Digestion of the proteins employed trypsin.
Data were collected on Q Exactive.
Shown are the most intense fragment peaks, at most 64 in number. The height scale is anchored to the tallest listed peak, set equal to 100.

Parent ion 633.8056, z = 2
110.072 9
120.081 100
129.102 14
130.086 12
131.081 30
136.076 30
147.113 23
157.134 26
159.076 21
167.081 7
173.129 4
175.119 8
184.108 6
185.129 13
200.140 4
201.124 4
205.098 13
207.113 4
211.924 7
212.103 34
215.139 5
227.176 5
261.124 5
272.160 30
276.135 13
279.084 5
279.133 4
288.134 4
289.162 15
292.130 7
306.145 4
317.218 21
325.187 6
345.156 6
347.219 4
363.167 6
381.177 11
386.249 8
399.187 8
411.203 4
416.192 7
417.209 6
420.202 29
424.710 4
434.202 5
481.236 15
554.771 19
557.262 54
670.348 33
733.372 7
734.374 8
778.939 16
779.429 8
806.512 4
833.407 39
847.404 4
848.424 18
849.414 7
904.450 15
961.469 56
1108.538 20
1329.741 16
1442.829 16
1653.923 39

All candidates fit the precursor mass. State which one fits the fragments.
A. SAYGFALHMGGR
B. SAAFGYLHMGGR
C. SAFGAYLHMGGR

C

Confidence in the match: 0.99
Labelled peaks:
120.081 → immonium F
961.469 → y9
557.262 → y5
833.407 → y7
670.348 → y6
136.076 → immonium Y
131.081 → a2
420.202 → y4
159.076 → b2
1108.538 → y10
554.771 → y10++
904.450 → y8
289.162 → y3
481.236 → y9++
205.098 → internal FG
276.135 → internal AFG
110.072 → immonium H
175.119 → y1
416.192 → b5-H2O
292.130 → internal GAY
363.167 → b4
345.156 → b4-H2O
417.209 → y7++
434.202 → b5
847.404 → b8
306.145 → b3
288.134 → b3-H2O